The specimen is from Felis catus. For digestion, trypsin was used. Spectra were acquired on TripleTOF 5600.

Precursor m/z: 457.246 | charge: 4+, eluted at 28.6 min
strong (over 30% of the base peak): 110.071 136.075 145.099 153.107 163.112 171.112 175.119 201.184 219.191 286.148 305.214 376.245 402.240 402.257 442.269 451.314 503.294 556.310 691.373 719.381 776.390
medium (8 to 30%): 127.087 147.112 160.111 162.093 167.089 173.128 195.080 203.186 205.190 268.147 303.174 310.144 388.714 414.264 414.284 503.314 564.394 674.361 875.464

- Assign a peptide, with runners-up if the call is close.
  1. (+304.21)-HNYGVVDSFTVQR: very strong, 99%

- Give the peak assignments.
  110.071 = Imm-H | 442.269 = b1 | 556.310 = b2 | 776.390 = b4 | 503.294 = y4 | 286.148 = y2-NH3 | 175.119 = y1 | 136.075 = Imm-Y | 402.240 = y3 | 691.373 = a3 | 719.381 = b3 | 303.174 = y2 | 875.464 = b5 | 414.284 = a1

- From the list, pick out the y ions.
  y1, y2, y3 and y4.

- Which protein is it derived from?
  MHC class II antigen beta chain (Feca-DRB, C6ZK77), residues 110 to 122.

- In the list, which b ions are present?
  b1, b2, b3, b4 and b5.